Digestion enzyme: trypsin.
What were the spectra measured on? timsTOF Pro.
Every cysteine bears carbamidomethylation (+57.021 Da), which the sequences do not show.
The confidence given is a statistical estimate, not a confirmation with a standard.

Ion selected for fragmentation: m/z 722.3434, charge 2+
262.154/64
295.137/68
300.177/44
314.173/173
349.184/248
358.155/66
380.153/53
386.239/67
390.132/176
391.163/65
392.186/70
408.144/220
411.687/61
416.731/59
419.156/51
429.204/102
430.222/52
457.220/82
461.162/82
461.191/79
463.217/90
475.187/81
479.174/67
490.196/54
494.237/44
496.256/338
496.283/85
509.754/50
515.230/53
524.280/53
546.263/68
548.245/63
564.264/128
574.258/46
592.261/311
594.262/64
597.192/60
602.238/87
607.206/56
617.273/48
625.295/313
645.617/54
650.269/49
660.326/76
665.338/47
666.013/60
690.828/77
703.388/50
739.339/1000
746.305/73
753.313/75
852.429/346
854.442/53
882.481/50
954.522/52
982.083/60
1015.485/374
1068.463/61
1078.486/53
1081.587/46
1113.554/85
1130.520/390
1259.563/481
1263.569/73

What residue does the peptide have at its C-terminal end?
Arginine, symbol R.

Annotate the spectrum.
- 262.154: y2 +SR
- 349.184: y3 +S
- 496.256: y4 +F
- 625.295: y5 +E
- 739.339: y6 +N
- 852.429: y7 +I
- 1015.485: y8 +Y
- 1130.520: y9 +D
- 1259.563: y10 +E
- 314.173: b3 +AIE
- 429.204: b4 +D
- 592.261: b5 +Y
- 574.258: b5-H2O
- 1078.486: b9-NH3
- 390.132: internal-EDY-H2O
- 391.163: internal-NEF
- 392.186: internal-DYI
- 408.144: internal-EDY

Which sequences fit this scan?
AIEDYINEFSSR
P(correct): 99%